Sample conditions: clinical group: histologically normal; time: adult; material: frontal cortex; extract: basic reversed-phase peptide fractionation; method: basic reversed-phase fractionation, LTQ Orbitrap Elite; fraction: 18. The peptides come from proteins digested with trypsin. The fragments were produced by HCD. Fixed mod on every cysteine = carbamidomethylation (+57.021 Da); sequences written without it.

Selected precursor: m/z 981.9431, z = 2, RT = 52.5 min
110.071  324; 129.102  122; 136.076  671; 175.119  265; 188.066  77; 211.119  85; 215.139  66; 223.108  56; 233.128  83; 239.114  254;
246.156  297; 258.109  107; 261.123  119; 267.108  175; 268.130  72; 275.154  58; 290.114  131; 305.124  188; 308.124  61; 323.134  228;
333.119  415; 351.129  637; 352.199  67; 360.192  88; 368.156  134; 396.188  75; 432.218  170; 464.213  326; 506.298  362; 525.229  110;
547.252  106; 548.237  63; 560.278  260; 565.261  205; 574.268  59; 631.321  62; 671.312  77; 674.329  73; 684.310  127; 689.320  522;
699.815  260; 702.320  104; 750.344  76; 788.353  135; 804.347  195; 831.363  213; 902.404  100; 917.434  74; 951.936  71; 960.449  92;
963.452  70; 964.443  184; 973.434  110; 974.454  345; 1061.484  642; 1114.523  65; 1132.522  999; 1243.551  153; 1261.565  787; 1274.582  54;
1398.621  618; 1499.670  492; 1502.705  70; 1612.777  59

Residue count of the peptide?
Residue count: 18.

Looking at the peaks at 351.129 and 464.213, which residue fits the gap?
The spacing of 113.084 matches leucine or isoleucine (L/I), whose residue mass is 113.084.

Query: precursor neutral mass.
Mass (neutral) 1961.872 Da, computed as (m/z − 1.00728) × 2.

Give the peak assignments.
  175.119 y1 +R
  246.156 y2 +A
  432.218 y4 +GE
  560.278 y5 +Q
  689.320 y6 +E
  804.347 y7 +D
  917.434 y8 +L
  974.454 y9 +G
  1061.484 y10 +S
  1132.522 y11 +A
  1261.565 y12 +E
  1398.621 y13 +H
  699.815 y13^2+
  1499.670 y14 +T
  750.344 y14^2+
  188.066 b2 +(carb)-GS
  351.129 b3 +Y
  464.213 b4 +L
  565.261 b5 +T
  702.320 b6 +H
  831.363 b7 +E
  902.404 b8 +A
  671.312 y6-H2O
  1243.551 y12-H2O
  333.119 b3-H2O
  547.252 b5-H2O
  684.310 b6-H2O
  323.134 a3
  674.329 a6
  973.434 parent-NH3^2+
  211.119 int TH-CO
  215.139 int LT
  239.114 int TH
  258.109 int EQ
  267.108 int HE
  352.199 int LTH
  368.156 int THE
  110.071 Imm-H
  136.076 Imm-Y

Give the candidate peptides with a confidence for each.
(carb)-GSYLTHEASGLDEQGEAR
Confidence: confident, 99%

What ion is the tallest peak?
That peak, m/z 1132.522, is y11: the last 11 residues (ASGLDEQGEAR), charge 1+.

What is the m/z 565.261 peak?
What appears at m/z 565.261 is b5, namely the first 5 residues (GSYLT), charge 1+.

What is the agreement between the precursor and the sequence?
The mass error is +0.1 ppm, as the calculated m/z is 981.9430.

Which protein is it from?
Cell adhesion molecule 4 (CADM4, Q8NFZ8), residues 353 to 370.